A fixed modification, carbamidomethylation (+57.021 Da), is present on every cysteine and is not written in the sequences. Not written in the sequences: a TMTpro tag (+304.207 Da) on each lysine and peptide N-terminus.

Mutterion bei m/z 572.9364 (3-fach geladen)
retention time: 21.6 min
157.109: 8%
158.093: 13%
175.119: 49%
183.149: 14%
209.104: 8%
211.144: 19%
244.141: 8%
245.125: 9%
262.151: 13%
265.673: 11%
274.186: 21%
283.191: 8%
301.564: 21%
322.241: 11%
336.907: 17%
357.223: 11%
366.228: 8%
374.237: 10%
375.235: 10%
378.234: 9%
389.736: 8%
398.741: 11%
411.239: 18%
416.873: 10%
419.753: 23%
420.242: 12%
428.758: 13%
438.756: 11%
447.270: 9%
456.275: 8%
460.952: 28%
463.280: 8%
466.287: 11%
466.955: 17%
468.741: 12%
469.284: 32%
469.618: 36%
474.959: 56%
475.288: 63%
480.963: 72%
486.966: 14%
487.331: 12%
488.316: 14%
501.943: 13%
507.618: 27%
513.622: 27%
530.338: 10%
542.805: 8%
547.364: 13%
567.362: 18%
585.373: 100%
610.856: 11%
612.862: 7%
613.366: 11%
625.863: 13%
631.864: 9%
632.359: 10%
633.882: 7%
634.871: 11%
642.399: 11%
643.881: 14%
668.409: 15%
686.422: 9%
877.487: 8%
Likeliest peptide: S[Phospho]RS[Phospho]RT[Phospho]PLISR, very likely, 95%
Error: +1.6 ppm; Matched intensity: 26%; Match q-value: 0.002; Organism: Mus musculus; Measured neutral mass: 1715.787 Da
Peak labels: 175.119 (y1) | 262.151 (y2) | 375.235 (y3) | 488.316 (y4) | 585.373 (y5) | 157.109 (y1-H2O) | 158.093 (y1-NH3) | 244.141 (y2-H2O) | 245.125 (y2-NH3) | 357.223 (y3-H2O) | 567.362 (y5-H2O) | 668.409 (y6-H3PO4) | 530.338 (b2-H3PO4) | 265.673 (b2-H3PO4^2)

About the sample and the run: Sample from Mus musculus. Experimental condition: material: brain. Enzyme used for proteolysis: trypsin. Acquired on Q Exactive HF with HCD.